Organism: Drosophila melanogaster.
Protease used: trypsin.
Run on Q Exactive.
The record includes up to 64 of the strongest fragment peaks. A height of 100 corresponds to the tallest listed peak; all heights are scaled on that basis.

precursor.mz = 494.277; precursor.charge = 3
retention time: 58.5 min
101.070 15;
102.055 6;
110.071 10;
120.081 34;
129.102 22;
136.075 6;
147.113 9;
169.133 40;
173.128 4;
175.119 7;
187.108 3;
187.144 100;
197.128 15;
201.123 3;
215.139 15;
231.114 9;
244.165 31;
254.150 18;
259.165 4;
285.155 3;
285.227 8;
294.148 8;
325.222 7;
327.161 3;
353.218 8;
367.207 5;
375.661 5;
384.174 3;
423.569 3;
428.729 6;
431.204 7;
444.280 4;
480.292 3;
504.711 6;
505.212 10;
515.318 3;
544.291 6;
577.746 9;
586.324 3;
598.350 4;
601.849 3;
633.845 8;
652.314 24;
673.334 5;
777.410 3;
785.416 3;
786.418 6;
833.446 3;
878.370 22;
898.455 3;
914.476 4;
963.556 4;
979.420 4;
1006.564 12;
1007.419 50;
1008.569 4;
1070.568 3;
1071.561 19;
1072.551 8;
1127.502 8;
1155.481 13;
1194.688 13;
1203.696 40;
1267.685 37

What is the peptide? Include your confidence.
TLPVGVQLEIHM[Oxidation]K 99%

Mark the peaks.
| m/z | ion |
|---|---|
| 187.144 | a2 |
| 129.102 | y1-18 |
| 254.150 | internal PVG |
| 197.128 | b2-18 |
| 101.070 | imm. Q |
| 215.139 | b2 |
| 1006.564 | y9-64 |
| 110.071 | imm. H |
| 147.113 | y1 |
| 294.148 | y2 |
| 633.845 | y11^2 |
| 353.218 | internal PVGV |
| 431.204 | y3 |
| 544.291 | y4 |
| 786.418 | y6 |
| 102.055 | imm. E |
| 673.334 | y5 |
| 367.207 | y3-64 |
| 914.476 | y7 |
| 601.849 | y11-64^2 |
| 285.155 | internal GVQ |
| 1070.568 | y9 |
| 480.292 | y4-64 |

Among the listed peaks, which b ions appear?
b2.

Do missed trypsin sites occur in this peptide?
Missed sites: 0.